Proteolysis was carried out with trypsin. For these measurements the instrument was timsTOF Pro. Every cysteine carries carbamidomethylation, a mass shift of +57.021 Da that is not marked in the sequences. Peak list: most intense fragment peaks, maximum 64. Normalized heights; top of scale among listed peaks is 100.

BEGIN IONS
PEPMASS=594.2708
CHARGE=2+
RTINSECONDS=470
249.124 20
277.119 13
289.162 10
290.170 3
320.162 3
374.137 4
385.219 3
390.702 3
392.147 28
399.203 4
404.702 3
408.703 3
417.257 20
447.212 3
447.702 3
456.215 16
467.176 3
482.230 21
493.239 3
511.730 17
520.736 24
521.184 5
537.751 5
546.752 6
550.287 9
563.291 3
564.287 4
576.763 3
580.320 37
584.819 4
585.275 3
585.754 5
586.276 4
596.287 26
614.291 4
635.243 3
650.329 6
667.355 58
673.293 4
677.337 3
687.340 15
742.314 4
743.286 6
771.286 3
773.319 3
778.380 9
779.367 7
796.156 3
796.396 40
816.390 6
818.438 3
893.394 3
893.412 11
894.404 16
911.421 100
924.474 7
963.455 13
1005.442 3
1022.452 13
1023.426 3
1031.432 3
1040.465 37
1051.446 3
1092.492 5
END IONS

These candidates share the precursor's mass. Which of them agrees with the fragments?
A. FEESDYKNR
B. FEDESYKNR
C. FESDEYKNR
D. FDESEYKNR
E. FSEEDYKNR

B

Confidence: 99%
Labelled peaks: 911.421 y(7); 667.355 y(5); 796.396 y(6); 580.320 y(4); 1040.465 y(8); 392.147 b(3); 520.736 y(8)++; 249.124 a(2); 417.257 y(3); 511.730 y(8)-H2O++; 456.215 y(7)++; 894.404 y(7)-NH3; 277.119 b(2); 1022.452 y(8)-H2O; 893.412 y(7)-H2O; 289.162 y(2); 778.380 y(6)-H2O; 779.367 y(6)-NH3; 650.329 y(5)-NH3; 743.286 a(6); 585.754 p-NH3++; 521.184 b(4); 374.137 b(3)-H2O; 771.286 b(6); 447.212 y(7)-H2O++; 447.702 y(7)-NH3++; 493.239 internal SYKN; 563.291 y(4)-NH3